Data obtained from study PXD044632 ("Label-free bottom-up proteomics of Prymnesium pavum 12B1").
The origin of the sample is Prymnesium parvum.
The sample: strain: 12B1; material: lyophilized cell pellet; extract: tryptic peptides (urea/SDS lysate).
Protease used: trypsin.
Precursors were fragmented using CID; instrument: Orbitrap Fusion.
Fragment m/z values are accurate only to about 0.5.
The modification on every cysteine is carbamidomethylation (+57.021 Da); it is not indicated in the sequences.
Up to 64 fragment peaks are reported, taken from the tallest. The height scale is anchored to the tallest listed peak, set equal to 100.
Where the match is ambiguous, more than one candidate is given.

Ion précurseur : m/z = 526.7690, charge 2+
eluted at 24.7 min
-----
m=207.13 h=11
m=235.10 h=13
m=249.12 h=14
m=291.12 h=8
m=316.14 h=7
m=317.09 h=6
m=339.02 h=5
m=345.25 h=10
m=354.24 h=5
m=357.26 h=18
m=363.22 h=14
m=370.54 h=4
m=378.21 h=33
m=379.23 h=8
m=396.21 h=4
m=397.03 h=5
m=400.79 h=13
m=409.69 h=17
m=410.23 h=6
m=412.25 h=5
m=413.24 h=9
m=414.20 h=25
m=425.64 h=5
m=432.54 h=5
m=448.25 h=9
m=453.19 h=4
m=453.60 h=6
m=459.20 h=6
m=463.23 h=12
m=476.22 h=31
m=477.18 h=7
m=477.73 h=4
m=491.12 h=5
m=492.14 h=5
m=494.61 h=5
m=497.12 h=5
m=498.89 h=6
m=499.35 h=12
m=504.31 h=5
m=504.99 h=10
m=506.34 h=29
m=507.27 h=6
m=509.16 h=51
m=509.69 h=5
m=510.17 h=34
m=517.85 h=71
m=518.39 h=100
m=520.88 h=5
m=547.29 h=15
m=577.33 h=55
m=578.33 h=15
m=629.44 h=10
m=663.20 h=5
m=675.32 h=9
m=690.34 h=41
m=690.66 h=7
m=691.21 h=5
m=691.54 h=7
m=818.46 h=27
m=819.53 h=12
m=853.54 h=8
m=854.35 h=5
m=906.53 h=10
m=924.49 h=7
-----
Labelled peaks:
| m/z | ion |
|---|---|
| 207.13 | a2 |
| 235.10 | b2 |
| 291.12 | y3 |
| 345.25 | b3-H2O |
| 363.22 | b3 |
| 378.21 | y4 |
| 379.23 | y4 M+1 |
| 409.69 | y8^2+ |
| 448.25 | a4 |
| 459.20 | b4-NH3 |
| 476.22 | b4 |
| 477.18 | b4 M+1 |
| 506.34 | y5 |
| 507.27 | y5 M+1 |
| 517.85 | precursor-H2O^2+ |
| 547.29 | b5 |
| 577.33 | y6 |
| 578.33 | y6 M+1 |
| 675.32 | b6 |
| 690.34 | y7 |
| 818.46 | y8 |
| 819.53 | y8 M+1 |
| 906.53 | b9 |
Proposed peptide: FSQLAQSSGK
Match confidence: 99%
Mods: none
Explained intensity: 50%
Bond coverage: 7 of 9
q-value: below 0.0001
Protein: Tetratricopeptide repeat protein 29 (AB1Y20_012235, A0AB34INY0)
Measured neutral mass: 1051.523 Da